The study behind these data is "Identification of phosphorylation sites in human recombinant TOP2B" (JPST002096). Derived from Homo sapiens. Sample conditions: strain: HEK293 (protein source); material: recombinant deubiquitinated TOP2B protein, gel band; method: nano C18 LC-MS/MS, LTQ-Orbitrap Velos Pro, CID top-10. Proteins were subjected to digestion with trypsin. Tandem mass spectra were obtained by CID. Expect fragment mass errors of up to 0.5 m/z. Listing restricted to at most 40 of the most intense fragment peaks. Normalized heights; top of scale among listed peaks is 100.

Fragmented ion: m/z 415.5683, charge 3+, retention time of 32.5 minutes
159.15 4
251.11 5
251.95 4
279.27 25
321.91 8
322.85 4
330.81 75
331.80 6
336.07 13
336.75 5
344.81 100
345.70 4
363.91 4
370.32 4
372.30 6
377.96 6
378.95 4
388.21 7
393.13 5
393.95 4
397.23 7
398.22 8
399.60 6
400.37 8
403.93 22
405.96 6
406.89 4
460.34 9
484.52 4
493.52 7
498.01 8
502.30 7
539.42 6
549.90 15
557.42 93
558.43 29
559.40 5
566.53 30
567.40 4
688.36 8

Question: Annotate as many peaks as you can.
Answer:
460.34  y4
557.42  y5
279.27  y5++
372.30  y6++
566.53  y9++
251.11  b2
388.21  b3
502.30  b4
688.36  b5
344.81  b5++
549.90  b9++
539.42  y5-H2O
370.32  b3-H2O
159.15  immonium W
558.43  y5 isotope

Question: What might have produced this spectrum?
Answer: IHHNWPSLLK (99%)

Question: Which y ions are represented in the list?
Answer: y4, y5, y6 and y9.

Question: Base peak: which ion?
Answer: Identity of m/z 344.81: b5++ - the first 5 residues (IHHNW), charge 2+.

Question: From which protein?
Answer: DNA topoisomerase 2-beta (TOP2B, Q02880), residues 578 to 587.

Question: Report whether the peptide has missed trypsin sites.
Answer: Zero.